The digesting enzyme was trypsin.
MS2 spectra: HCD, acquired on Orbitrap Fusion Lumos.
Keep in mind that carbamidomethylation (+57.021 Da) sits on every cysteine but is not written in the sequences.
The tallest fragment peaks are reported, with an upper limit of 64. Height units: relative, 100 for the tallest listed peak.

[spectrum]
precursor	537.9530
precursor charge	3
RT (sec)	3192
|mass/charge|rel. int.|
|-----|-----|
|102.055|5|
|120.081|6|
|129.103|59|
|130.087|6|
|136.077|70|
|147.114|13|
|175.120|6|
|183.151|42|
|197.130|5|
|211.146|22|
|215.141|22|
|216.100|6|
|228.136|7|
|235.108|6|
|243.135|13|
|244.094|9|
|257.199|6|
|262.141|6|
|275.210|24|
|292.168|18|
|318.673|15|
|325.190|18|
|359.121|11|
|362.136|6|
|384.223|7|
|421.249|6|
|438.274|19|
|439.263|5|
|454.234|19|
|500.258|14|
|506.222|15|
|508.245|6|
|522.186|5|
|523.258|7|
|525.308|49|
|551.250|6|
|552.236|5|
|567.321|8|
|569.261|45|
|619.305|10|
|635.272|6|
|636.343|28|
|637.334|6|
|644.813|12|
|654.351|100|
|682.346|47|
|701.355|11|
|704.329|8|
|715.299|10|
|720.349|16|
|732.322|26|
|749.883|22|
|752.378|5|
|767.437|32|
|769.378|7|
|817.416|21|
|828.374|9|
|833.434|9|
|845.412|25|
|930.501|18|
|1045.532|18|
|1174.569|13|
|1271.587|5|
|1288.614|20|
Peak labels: 147.114 [y1], 275.210 [y2], 525.308 [y4], 654.351 [y5], 767.437 [y6], 384.223 [y6++], 930.501 [y7], 1045.532 [y8], 1288.614 [y10], 644.813 [y10++], 701.355 [y11++], 749.883 [y12++], 500.258 [y12+++], 211.146 [b2], 438.274 [b4], 567.321 [b5], 682.346 [b6], 845.412 [b7], 1174.569 [b10], 129.103 [y1-H2O], 130.087 [y1-NH3], 257.199 [y2-H2O], 636.343 [y5-H2O], 318.673 [y5-H2O++], 1271.587 [y10-NH3], 421.249 [b4-NH3], 183.151 [a2], 817.416 [a7], 215.141 [internal-IE-CO], 216.100 [internal-NE-CO], 228.136 [internal-LN], 243.135 [internal-IE], 244.094 [internal-NE], 292.168 [internal-YK], 325.190 [internal-PLN], 359.121 [internal-NED], 454.234 [internal-PLNE], 508.245 [internal-ESYK], 522.186 [internal-NEDY], 569.261 [internal-PLNED], 732.322 [internal-PLNEDY], 102.055 [Imm-E], 136.077 [Imm-Y]
Call: LPLNEDYIESYKK [99%]
Mods: none | Molecular formula: C74H114N16O24 | Calculated mass: 1610.8192 Da | Share of listed intensity explained: 86% | Backbone bonds with an ion: 12 of 12 | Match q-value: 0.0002 | Measured neutral mass: 1610.837 Da